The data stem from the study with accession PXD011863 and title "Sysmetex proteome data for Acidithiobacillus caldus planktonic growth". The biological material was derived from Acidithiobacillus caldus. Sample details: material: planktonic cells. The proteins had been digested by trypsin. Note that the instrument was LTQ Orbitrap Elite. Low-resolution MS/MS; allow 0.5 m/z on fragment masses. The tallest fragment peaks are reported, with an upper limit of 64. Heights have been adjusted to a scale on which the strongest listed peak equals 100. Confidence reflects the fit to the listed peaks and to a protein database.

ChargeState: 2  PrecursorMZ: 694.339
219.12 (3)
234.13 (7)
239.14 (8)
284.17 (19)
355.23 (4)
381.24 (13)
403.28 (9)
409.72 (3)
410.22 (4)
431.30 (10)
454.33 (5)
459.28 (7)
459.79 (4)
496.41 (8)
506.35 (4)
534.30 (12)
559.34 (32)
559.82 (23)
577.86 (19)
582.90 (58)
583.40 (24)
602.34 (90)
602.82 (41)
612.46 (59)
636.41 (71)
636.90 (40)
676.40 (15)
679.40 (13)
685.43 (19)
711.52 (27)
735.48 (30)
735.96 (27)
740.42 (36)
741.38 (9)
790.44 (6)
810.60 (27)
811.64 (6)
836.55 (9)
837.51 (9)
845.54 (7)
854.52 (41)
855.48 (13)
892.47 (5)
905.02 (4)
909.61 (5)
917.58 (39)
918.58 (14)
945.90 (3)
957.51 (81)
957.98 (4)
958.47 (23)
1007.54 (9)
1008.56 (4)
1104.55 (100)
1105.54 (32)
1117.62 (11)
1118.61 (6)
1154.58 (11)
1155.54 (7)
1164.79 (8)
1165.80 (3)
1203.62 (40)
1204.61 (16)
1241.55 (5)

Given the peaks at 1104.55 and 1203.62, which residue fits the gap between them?
A gap of 99.07 fits valine (V), residue mass 99.07.

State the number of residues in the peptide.
Number of residues: 12.

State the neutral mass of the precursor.
Computed: 1386.663 Da. Method: (m/z − 1.00728) × 2.

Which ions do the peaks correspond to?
{"234.13": "y2 +SK", "381.24": "y3 +F", "496.41": "y4 +D", "740.42": "y6 +PF", "854.52": "y7 +N", "957.51": "y8 +C", "1104.55": "y9 +F", "1203.62": "y10 +V", "602.34": "y10^2", "284.17": "b3 +AIV", "431.30": "b4 +F", "534.30": "b5 +C", "892.47": "b8 +NPF", "1007.54": "b9 +D", "1154.58": "b10 +F", "1241.55": "b11 +S", "837.51": "y7-17", "403.28": "a4", "506.35": "a5", "685.43": "precursor-18^2", "741.38": "y6+i", "855.48": "y7+i", "1008.56": "b9+i", "1105.54": "y9+i", "1155.54": "b10+i", "1204.61": "y10+i"}

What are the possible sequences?
- AIVFCNPFDFSK (confidence 99%)

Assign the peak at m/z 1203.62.
The ion y10 gives the peak at m/z 1203.62; it corresponds to the last 10 residues (VFCNPFDFSK), charge 1+.